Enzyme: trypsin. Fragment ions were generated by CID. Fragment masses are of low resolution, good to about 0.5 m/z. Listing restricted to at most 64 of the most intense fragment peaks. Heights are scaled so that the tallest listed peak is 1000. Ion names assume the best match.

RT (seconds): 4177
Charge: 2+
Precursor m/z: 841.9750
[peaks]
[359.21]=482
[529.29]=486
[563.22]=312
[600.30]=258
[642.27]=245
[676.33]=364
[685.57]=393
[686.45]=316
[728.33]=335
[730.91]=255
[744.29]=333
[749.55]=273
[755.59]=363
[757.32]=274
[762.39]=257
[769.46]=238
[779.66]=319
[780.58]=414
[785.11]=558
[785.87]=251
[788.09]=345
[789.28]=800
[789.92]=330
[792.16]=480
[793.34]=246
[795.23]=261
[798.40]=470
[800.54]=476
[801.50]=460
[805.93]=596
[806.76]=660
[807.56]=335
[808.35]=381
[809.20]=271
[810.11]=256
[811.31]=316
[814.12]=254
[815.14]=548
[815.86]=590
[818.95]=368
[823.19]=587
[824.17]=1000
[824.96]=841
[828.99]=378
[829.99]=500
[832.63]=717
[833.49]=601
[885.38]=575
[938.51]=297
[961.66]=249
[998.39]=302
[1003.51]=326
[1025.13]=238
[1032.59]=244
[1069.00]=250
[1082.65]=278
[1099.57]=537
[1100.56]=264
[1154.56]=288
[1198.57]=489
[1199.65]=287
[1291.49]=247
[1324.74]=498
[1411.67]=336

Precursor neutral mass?
Take the m/z, subtract 1.00728, multiply what remains by 2, and you get 1681.935 Da.

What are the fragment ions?
y3 (359.21) | y5 (529.29) | y6 (642.27) | y7 (757.32) | y8 (885.38) | y9 (998.39) | y10 (1099.57) | y11 (1198.57) | y11^2 (600.30) | y14^2 (728.33) | b9 (798.40) | b12 (1154.56) | b14 (1324.74) | b15 (1411.67) | y10-17 (1082.65) | y10 isotope (1100.56) | y11 isotope (1199.65)

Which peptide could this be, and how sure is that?
GLGSAVVTIQDIGLSPR - very high

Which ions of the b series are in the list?
b9, b12, b14 and b15.

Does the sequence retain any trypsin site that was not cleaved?
No missed cleavages.